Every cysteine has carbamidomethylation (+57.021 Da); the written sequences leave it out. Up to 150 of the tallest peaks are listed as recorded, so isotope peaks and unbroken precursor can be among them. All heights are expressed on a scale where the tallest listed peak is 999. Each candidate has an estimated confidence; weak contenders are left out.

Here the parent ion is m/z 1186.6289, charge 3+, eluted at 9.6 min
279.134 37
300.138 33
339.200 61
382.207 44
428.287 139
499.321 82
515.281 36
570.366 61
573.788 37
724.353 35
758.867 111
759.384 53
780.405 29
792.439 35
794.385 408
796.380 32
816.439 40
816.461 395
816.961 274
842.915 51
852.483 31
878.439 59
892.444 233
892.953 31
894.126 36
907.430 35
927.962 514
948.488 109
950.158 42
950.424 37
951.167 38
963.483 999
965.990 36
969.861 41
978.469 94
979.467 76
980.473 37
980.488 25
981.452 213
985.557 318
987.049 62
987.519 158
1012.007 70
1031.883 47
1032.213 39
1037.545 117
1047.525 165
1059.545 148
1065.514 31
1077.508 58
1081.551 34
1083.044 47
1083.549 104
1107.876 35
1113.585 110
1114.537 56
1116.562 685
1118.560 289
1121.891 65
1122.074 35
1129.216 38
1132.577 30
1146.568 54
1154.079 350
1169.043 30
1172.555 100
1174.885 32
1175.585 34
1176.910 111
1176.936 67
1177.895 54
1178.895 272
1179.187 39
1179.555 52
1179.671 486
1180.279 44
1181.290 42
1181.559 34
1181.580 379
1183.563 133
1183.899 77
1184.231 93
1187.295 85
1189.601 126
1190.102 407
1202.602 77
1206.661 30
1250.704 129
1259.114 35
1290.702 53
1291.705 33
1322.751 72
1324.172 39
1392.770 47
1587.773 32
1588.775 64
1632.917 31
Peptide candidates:
* TPAAQQFYAPAPMAAAPAAAPVAAAAPVAEAAAAAPALK picked at isotope +1 [moderate]
* PTAAQQFYAPAPMAAAPAAAPVAAAAPVAEAAAAAPALK picked at isotope +1 [very low]
Precursor neutral mass: 3556.865 Da (M+1 peak)
Identified fragments, taking the likeliest candidate: 428.287 -> y4; 499.321 -> y5; 570.366 -> y6; 1179.671 -> y13; 1250.704 -> y14; 1392.770 -> y16; 985.557 -> y23^2+; 907.430 -> b8; 978.469 -> b9; 1146.568 -> b11; 1587.773 -> b16; 1118.560 -> a11; 1180.279 -> precursor-18^3+; 979.467 -> b9 isotope; 980.473 -> b9 2nd isotope; 1588.775 -> b16 isotope

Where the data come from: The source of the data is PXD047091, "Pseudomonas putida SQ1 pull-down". The sample was prepared from Pseudomonas putida. The digestion used trypsin. The data come from Bruker Daltonics timsTOF series.